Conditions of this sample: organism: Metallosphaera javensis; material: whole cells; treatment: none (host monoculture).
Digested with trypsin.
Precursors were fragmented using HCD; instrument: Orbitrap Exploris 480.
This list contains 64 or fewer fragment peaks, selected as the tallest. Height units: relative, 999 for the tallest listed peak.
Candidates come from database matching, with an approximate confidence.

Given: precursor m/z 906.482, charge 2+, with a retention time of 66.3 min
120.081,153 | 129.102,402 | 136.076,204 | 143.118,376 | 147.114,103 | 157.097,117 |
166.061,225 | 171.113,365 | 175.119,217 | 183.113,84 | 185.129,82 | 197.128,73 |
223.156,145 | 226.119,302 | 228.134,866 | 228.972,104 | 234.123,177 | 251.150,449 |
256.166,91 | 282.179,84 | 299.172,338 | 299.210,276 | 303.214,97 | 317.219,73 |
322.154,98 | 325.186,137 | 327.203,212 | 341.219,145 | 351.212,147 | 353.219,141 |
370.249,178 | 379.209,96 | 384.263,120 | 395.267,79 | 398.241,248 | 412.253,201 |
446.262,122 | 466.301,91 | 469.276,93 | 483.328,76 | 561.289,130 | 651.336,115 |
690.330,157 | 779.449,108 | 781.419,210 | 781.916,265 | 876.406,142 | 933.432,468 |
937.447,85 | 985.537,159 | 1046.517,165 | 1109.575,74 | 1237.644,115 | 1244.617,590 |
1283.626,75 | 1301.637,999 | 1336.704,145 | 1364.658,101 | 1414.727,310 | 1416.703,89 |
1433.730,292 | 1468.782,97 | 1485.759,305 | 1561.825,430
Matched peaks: 1301.637 = y12, 228.134 = b3, 1244.617 = y11, 933.432 = y8, 129.102 = y1-18, 143.118 = a2, 171.113 = b2, 1414.727 = y13, 1485.759 = y14, 299.210 = y3-18, 398.241 = b5, 327.203 = b4, 1046.517 = y9, 690.330 = y6, 341.219 = internal GVAL, 876.406 = y7, 561.289 = y5, 446.262 = y4, 157.097 = internal VG, 147.114 = y1, 256.166 = internal VGV, 185.129 = internal AL, 1283.626 = y12-18, 317.219 = y3
Suggested sequence: AVGVALGPTLGWEDEGLK
Confidence: secure
Alternatives: none close
Modified residues: none | Monoisotopic mass: 1810.9465 Da | Explained intensity: 52% | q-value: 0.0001 | Order taken from the database: A1-V2, P8-T9, G16-L17